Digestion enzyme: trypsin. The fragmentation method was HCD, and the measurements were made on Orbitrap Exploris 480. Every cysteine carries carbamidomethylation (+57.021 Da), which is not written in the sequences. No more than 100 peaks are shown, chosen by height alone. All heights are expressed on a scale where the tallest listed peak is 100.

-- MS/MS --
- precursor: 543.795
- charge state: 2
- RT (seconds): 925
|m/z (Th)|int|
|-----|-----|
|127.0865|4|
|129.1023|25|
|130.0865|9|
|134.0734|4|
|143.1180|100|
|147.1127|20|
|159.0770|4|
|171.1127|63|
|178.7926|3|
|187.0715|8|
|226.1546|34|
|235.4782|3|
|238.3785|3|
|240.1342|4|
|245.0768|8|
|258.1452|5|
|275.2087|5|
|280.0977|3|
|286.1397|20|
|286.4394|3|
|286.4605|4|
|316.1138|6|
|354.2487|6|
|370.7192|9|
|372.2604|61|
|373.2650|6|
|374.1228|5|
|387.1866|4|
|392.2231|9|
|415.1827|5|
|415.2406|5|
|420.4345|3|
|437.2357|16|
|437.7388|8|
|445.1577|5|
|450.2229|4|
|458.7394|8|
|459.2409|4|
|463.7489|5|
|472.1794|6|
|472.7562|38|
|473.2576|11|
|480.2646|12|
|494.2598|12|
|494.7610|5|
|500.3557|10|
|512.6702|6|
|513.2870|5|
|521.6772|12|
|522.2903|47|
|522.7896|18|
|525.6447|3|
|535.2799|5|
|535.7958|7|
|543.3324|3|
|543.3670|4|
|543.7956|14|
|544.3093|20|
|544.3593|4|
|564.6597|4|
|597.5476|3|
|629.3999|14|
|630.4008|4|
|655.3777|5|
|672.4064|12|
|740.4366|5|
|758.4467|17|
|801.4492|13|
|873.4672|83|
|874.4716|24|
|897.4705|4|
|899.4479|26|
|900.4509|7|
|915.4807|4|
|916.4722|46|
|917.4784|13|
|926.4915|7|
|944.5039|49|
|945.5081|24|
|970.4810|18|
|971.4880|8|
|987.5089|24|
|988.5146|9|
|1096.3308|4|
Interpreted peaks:
129.1023: y1-H2O
130.0865: y1-NH3
143.1180: a2
147.1127: y1
159.0770: int AD-CO
171.1127: b2
187.0715: int AD
226.1546: int PK
245.0768: int DE
258.1452: a3
275.2087: y2
286.1397: b3
316.1138: int ADE
354.2487: y3-H2O
372.2604: y3
373.2650: y3 13C
387.1866: a4
392.2231: y6-H2O++
415.1827: b4
445.1577: int ADEE
450.2229: y7-NH3++
458.7394: y7++
459.2409: y7++ 13C
494.2598: y8++
494.7610: y8++ 13C
535.2799: parent-NH3++
543.7956: parent++
655.3777: y5-NH3
672.4064: y5
801.4492: y6
899.4479: y7-NH3
900.4509: y7-NH3 13C
916.4722: y7
917.4784: y7 13C
970.4810: y8-NH3
971.4880: y8-NH3 13C
987.5089: y8
988.5146: y8 13C
Potential peptides:
* VADEEK(+43.01)PKK [low, 40%]
* (+43.01)-VADEEKPKK [very low, 15%]
The fragments leave the site open.